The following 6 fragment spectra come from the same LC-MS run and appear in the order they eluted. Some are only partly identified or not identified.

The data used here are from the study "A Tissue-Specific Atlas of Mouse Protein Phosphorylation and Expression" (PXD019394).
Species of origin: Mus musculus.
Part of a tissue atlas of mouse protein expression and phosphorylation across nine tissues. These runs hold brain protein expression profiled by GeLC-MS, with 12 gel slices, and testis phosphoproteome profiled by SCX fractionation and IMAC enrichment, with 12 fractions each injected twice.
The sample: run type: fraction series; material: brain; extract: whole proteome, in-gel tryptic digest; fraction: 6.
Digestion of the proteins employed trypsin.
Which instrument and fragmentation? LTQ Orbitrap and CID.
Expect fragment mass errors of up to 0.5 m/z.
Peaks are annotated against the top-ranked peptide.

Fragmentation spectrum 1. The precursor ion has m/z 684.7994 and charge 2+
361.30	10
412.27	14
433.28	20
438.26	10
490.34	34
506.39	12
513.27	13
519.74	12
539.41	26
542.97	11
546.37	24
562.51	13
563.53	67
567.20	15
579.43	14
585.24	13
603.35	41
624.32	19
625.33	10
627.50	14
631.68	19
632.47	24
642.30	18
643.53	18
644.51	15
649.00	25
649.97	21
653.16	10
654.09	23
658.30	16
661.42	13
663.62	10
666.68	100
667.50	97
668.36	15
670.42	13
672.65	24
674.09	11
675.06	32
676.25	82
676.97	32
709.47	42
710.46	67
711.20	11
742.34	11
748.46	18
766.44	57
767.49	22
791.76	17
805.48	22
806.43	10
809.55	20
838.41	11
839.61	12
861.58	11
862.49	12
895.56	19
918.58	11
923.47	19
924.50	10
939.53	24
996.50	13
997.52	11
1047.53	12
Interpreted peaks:
b3-H2O	412.27
y3	433.28
b4-H2O	513.27
y4	546.37
b5-H2O	642.30
precursor-H2O++	676.25
y5	709.47
y6	838.41
y7	939.53
b8-H2O	1047.53
Match: ED[Carbamidomethyl]QTEYLEER
Match probability: 25%
Competing matches: E[Carbamidomethyl]DQTEYLEER, 20%; EDQTE[Carbamidomethyl]YLEER, 15%

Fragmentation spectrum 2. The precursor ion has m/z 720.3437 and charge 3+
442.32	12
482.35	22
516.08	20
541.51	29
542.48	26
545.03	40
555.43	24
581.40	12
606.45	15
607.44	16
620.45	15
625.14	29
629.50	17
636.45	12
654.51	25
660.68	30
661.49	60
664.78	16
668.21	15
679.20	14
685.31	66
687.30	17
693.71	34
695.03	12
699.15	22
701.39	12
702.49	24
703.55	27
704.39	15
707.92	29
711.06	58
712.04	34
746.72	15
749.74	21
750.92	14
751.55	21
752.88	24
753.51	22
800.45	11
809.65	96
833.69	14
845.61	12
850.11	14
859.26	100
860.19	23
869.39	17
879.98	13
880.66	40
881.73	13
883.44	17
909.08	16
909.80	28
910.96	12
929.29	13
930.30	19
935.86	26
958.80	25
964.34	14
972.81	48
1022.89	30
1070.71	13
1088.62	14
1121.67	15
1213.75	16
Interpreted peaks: no ion series assigned
Match: no confident match

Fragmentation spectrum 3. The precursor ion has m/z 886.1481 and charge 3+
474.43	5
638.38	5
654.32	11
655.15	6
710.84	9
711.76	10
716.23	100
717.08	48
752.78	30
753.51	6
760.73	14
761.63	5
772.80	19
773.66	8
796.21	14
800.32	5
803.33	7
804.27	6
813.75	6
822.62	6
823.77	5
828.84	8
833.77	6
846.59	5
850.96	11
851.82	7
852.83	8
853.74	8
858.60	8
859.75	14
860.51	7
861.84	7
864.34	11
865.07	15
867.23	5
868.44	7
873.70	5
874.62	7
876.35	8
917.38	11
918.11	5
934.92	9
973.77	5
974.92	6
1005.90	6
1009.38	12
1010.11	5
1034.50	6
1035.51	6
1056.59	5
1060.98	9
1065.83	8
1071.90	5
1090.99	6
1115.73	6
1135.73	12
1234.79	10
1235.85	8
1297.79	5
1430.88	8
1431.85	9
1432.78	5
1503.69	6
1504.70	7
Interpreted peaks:
y5	638.38
b12++	711.76
b13++	760.73
y21+++ or b14++	796.21
y7	822.62
b16++	917.38
b18++	1009.38
b9	1056.59
b19++	1090.99
y10	1135.73
y11	1234.79
y11 M+1	1235.85
Match: RLPVTNEM[Oxidation]VHN[Deamidated]LVAIELAYINTK selected as M+1
Match probability: 70%
Competing matches: RLPVTNEM[Oxidation]VHNLVAIELAYINTK selected as M+2, 10%

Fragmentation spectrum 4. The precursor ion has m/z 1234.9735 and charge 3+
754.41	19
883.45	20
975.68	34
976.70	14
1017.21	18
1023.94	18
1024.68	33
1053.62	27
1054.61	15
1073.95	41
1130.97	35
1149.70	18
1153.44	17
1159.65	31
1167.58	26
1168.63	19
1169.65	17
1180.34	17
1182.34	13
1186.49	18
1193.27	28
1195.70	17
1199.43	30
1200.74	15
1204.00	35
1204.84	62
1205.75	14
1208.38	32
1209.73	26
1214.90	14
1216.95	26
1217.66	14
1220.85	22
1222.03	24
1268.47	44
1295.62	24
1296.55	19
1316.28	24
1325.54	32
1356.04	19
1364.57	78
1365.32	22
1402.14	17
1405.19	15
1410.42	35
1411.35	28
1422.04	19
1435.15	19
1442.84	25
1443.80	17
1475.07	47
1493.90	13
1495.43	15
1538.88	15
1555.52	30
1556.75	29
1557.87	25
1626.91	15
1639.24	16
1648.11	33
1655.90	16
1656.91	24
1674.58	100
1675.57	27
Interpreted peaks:
y7	754.41
y8	883.45
b8	975.68
b8 M+1	976.70
y10	1053.62
y10 M+1	1054.61
b18++	1073.95
b19++	1130.97
y30+++	1159.65
b10	1204.84
b10 M+1	1205.75
b21++	1268.47
b22++	1325.54
y24++	1364.57
b26++	1555.52
b14	1626.91
b29++	1648.11
y15	1656.91
y29++	1674.58
Match: LNKPFLFDTKPLIVQYEVNFQN[Deamidated]GIEC[Carbamidomethyl]GGAYVK
Match probability: 40%
Competing matches: LNKPFLFDTKPLIVQ[Deamidated]YEVNFQNGIEC[Carbamidomethyl]GGAYVK, 15%; LNKPFLFDTKPLIVQYEVN[Deamidated]FQNGIEC[Carbamidomethyl]GGAYVK, 15%; LNKPFLFDTKPLIVQYEVNFQNGIEC[Carbamidomethyl]GGAYVK selected as M+1, 15%

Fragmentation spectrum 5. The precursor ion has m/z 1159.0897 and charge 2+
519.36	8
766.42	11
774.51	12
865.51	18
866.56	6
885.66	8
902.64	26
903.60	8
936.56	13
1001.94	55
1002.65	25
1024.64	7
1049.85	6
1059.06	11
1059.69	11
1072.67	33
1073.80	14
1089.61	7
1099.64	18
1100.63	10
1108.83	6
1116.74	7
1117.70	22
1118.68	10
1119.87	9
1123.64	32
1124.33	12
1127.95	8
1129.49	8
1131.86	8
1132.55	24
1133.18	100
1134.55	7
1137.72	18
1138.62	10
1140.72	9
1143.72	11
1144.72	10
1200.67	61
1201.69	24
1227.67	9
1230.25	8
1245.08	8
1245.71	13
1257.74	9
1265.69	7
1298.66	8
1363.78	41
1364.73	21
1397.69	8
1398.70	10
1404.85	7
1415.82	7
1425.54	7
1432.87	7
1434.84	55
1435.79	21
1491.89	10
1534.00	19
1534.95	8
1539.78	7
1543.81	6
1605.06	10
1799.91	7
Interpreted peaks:
y5	519.36
b7-H2O	766.42
y8	774.51
b8-H2O	865.51
y9-NH3	885.66
y9	902.64
y9 M+1	903.60
b9-H2O	936.56
y20++	1001.94
y21++	1059.06
y11	1072.67
y11 M+1	1073.80
a10	1089.61
b10-H2O	1099.64
b10	1117.70
b10 M+1	1118.68
y12	1143.72
y13	1200.67
y13 M+1	1201.69
b12-H2O	1227.67
b12	1245.71
b13-H2O	1298.66
y14	1363.78
y14 M+1	1364.73
b14-H2O	1397.69
b14-NH3	1398.70
b14	1415.82
y15	1434.84
y15 M+1	1435.79
y16	1534.00
y16 M+1	1534.95
b15	1543.81
y17	1605.06
Match: SINPD[Carbamidomethyl]EAVAYGAAVQAAILSGDK
Match probability: 40%
Competing matches: SINPDE[Carbamidomethyl]AVAYGAAVQAAILSGDK, 30%

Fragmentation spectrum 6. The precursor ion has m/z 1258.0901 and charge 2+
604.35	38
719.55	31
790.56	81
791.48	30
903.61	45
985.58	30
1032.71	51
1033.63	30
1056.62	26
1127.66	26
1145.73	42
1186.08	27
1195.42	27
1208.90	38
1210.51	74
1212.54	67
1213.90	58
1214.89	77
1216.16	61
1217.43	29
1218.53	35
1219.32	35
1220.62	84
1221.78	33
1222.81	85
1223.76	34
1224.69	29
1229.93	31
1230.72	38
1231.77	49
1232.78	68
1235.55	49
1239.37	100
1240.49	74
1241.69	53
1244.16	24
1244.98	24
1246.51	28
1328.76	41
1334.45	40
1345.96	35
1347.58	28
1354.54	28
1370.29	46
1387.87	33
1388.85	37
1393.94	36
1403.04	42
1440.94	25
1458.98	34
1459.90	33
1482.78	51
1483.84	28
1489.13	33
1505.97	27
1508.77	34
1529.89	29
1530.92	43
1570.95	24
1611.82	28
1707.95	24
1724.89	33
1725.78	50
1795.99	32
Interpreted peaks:
y6	604.35
y7	719.55
y8	790.56
y8 M+1	791.48
y9	903.61
b9	985.58
y10	1032.71
y10 M+1	1033.63
b10	1056.62
b11	1127.66
y11	1145.73
y13	1387.87
y14-H2O	1440.94
y14	1458.98
y14 M+1	1459.90
b14	1482.78
b14 M+1	1483.84
y15	1529.89
b15	1611.82
b16-NH3	1707.95
b16	1724.89
b17	1795.99
Match: DQAQEDAQVAAEILEIADTPSGDK selected as M+1
Match probability: 90%
Competing matches: -
Mods: none
Share of listed intensity explained: 29%